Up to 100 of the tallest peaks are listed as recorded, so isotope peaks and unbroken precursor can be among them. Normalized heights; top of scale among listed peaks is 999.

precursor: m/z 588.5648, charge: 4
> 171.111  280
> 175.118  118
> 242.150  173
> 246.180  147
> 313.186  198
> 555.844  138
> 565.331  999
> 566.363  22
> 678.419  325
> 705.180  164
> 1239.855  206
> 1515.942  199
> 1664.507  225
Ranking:
1. AVAAVSM[Oxidation]LAHYLSDDLLATFVK [probable]
Monoisotopic mass: 2350.2243 Da | Share of listed intensity explained: 66% | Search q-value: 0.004 | Source protein: TATA-binding protein interacting (TIP20) domain-containing protein (SMACR_07972, A0A8S8ZMD9) | Stretches of unproven order: A1-V2, V5-L16, A18-F20, V21-K22
Ions assigned: 171.111 is b2; 242.150 is b3; 246.180 is y2; 313.186 is b4; 565.331 is y5; 678.419 is y6

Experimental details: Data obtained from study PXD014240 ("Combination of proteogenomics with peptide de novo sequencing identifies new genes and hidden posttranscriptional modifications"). Organism(s): Sordaria macrospora. Experimental condition: strain: R19027 (wild type); genotype: wild type; genome: PRJNA391581; material: mycelium; time: 7 days; medium: BMM liquid medium; method: trypsin digestion, pH 8. enzyme=trypsin.